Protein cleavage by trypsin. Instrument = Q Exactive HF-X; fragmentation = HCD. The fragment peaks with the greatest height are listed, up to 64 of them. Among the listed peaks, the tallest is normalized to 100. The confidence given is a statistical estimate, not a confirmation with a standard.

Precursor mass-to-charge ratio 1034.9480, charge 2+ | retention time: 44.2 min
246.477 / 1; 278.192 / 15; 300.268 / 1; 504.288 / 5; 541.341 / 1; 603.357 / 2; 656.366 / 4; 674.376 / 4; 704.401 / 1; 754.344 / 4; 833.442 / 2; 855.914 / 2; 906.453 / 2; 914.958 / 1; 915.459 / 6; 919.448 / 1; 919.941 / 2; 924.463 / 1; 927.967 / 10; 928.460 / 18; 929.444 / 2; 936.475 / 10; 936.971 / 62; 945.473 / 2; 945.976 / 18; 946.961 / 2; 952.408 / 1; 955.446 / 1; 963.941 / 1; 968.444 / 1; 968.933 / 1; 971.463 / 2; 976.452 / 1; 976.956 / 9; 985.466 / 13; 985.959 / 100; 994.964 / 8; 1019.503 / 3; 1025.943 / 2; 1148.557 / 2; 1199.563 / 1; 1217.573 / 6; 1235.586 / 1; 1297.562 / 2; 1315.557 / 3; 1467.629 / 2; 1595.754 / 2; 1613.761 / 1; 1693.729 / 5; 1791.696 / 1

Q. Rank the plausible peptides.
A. R(+6)R(+6)FS(ph)DS(ph)EGEETVPEPR(+6) (0.99)

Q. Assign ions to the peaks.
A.
278.19,y2
504.29,y4
603.36,y5
704.40,y6
833.44,y7
1019.50,y9
1148.56,y10
1315.56,y11
754.34,b5
1791.70,b14
945.47,y8-NH3
1217.57,y11-H3PO4
1297.56,y11-H2O
541.34,b4-H3PO4
656.37,b5-H3PO4
952.41,b7-H3PO4
1467.63,b12-H3PO4
1693.73,b14-H3PO4
985.96,p-H3PO4(2+)
1025.94,p-H2O(2+)

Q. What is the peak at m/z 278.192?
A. The ion y2 gives the peak at m/z 278.192; it corresponds to the last 2 residues (PR), charge 1+.